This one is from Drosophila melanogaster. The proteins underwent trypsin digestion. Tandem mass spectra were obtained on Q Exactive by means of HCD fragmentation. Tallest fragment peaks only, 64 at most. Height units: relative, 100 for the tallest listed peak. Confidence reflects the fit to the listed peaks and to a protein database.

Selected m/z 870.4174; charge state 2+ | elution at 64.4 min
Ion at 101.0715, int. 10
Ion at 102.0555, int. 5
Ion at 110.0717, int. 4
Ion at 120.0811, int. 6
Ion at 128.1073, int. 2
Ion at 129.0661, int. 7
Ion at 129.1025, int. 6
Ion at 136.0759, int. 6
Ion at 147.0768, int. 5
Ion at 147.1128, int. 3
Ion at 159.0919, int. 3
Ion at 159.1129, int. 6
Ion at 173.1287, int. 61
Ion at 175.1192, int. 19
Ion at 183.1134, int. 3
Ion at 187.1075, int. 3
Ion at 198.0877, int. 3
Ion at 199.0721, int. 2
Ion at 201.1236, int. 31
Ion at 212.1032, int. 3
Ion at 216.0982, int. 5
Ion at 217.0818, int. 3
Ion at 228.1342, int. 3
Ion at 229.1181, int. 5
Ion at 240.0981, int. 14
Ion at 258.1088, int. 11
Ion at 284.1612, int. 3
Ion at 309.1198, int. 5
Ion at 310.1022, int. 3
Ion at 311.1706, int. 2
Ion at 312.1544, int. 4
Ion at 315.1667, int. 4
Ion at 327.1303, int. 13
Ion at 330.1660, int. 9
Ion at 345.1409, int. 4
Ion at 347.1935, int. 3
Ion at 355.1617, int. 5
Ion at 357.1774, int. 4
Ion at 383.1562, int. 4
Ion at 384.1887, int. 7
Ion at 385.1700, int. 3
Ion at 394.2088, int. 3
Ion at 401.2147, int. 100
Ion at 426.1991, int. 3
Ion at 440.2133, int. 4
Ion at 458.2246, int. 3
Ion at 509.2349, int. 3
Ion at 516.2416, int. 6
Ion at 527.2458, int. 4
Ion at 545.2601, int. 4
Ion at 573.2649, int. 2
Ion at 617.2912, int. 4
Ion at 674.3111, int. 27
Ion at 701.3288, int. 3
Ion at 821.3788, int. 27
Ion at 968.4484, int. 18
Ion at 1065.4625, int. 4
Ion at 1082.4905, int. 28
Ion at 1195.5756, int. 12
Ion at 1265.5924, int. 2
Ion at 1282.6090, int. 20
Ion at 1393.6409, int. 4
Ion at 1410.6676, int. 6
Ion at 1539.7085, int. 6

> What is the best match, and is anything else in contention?
  TVEQSLNFFGTDPER 99%

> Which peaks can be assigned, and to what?
101.0715 is immonium Q; 102.0555 is immonium E; 120.0811 is immonium F; 173.1287 is a2; 175.1192 is y1; 183.1134 is b2-H2O; 198.0877 is int QS-H2O; 199.0721 is int TD-H2O; 201.1236 is b2; 216.0982 is int QS; 217.0818 is int TD; 228.1342 is int LN; 229.1181 is int VE; 240.0981 is int EQ-H2O; 258.1088 is int EQ; 312.1544 is b3-H2O; 315.1667 is int SLN; 327.1303 is int EQS-H2O; 330.1660 is b3; 345.1409 is int EQS; 357.1774 is int VEQ; 384.1887 is y3-NH3; 401.2147 is y3; 440.2133 is b4-H2O; 458.2246 is b4; 516.2416 is y4; 527.2458 is b5-H2O; 545.2601 is b5; 617.2912 is y5; 674.3111 is y6; 821.3788 is y7; 968.4484 is y8; 1065.4625 is y9-NH3; 1082.4905 is y9; 1195.5756 is y10; 1265.5924 is y11-NH3; 1282.6090 is y11; 1393.6409 is y12-NH3; 1410.6676 is y12; 1539.7085 is y13